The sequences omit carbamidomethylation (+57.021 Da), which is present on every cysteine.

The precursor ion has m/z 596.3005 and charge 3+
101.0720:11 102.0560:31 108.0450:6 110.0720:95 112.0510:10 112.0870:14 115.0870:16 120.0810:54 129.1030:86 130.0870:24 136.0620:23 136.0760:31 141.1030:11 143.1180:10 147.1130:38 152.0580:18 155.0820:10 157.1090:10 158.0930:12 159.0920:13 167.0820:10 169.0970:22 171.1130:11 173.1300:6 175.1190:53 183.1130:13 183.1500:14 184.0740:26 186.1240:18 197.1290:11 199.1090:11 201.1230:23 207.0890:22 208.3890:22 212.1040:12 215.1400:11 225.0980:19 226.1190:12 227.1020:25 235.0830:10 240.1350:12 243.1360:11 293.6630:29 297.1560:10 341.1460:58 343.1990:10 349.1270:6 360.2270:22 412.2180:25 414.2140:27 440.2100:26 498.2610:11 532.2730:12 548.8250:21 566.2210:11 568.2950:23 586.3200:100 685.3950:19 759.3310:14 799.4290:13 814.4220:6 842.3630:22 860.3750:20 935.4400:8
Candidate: YIHSEETLEVPENVK (confidence 0.99)
Error: +0.7 ppm
Explained intensity: 45%
Bond coverage: 8 of 14
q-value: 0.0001
Species: Neurospora crassa
Precursor neutral mass: 1785.880 Da
Order not fixed by the main ion series: Y1-H3, S4-E6, P11-E12, N13-V14
Fragment ions: {"y5": 586.3200, "immonium H": 110.0720, "y1-H2O": 129.1030, "internal PEN": 341.1460, "y1": 147.1130, "immonium E": 102.0560, "immonium Y": 136.0760, "y5++": 293.6630, "b3": 414.2140, "y1-NH3": 130.0870, "b7-H2O": 842.3630, "y3": 360.2270, "b7": 860.3750, "y6": 685.3950, "b6": 759.3310, "y6++": 343.1990, "y7": 814.4220}

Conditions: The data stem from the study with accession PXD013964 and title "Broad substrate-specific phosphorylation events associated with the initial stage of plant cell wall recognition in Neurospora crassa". This one is from Neurospora crassa. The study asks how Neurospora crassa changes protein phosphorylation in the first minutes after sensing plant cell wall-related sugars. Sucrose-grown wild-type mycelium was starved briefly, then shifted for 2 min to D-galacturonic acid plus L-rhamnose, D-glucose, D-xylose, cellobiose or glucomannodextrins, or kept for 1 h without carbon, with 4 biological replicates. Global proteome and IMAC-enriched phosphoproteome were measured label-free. Sample conditions: strain: FGSC 2489; genotype: wild type; medium: Vogel's salts, pre-grown on 2% sucrose; treatment: cellobiose; dose: 0.5%; time: 2 minute; extract: IMAC phosphopeptide enrichment. Digestion: trypsin. Run on Q Exactive.